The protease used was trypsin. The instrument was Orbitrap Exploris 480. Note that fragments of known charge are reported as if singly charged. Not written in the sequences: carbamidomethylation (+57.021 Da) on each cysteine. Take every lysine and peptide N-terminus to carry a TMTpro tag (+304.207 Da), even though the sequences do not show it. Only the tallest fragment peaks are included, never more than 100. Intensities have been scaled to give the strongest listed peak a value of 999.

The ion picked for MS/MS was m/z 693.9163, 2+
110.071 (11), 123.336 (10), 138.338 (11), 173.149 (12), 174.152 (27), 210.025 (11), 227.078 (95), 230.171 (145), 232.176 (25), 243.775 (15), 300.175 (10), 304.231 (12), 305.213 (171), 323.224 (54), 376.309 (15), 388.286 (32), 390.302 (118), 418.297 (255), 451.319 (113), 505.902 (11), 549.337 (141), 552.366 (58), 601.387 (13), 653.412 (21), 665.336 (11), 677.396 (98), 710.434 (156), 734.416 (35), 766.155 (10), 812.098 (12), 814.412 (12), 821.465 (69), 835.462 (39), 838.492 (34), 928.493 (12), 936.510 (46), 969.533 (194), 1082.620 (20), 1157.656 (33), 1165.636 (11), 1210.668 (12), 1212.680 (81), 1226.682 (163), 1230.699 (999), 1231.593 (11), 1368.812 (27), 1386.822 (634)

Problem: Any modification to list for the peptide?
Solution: None to report.

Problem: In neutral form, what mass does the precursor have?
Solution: 1385.818 Da [(m/z − 1.00728) × 2].

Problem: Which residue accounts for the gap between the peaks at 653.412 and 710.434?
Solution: The residue matching the gap of 57.022 is glycine (G), residue mass 57.021.

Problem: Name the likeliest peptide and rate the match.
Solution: IMQGTTK
Assignment confidence: 0.99

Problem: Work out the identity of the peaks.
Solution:
m/z 305.213: intact tag
m/z 390.302: a_1
m/z 418.297: b_1
m/z 451.319: y_1
m/z 549.337: b_2
m/z 552.366: y_2
m/z 653.412: y_3
m/z 677.396: b_3
m/z 710.434: y_4
m/z 734.416: b_4
m/z 821.465: y_5-NH3
m/z 835.462: b_5
m/z 838.492: y_5
m/z 936.510: b_6
m/z 969.533: y_6
m/z 1386.822: precursor